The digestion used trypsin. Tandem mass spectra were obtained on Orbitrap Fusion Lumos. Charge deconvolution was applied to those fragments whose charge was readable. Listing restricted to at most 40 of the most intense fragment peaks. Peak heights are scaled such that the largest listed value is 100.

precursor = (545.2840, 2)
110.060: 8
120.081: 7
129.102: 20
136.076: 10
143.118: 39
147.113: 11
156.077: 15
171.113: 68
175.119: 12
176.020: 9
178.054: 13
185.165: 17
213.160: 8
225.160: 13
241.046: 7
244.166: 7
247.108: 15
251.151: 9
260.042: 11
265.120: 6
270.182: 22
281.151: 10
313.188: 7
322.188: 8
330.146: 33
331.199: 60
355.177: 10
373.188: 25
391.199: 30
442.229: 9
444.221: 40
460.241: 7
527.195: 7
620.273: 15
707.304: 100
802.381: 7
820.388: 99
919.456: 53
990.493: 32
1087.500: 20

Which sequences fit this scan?
VAVLSC(cam)EPSK [very strong]

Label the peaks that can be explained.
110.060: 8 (unknown)
120.081: 7 (unknown)
129.102: 20 (y1-18)
136.076: 10 (unknown)
143.118: 39 (a2)
147.113: 11 (y1)
156.077: 15 (unknown)
171.113: 68 (b2)
175.119: 12 (unknown)
176.020: 9 (unknown)
178.054: 13 (unknown)
185.165: 17 (int VL-28)
213.160: 8 (int VL)
225.160: 13 (unknown)
241.046: 7 (unknown)
244.166: 7 (unknown)
247.108: 15 (unknown)
251.151: 9 (unknown)
260.042: 11 (unknown)
265.120: 6 (unknown)
270.182: 22 (b3)
281.151: 10 (unknown)
313.188: 7 (y3-18)
322.188: 8 (unknown)
330.146: 33 (unknown)
331.199: 60 (y3)
355.177: 10 (unknown)
373.188: 25 (unknown)
391.199: 30 (unknown)
442.229: 9 (y4-18)
444.221: 40 (unknown)
460.241: 7 (y4)
527.195: 7 (unknown)
620.273: 15 (y5)
707.304: 100 (y6)
802.381: 7 (y7-18)
820.388: 99 (y7)
919.456: 53 (y8)
990.493: 32 (y9)
1087.500: 20 (unknown)

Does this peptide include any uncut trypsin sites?
No missed sites.

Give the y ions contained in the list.
y1, y3, y4, y5, y6, y7, y8 and y9.

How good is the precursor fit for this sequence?
The error is -0.1 ppm, given a calculated m/z of 545.2841.

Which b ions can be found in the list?
b2 and b3.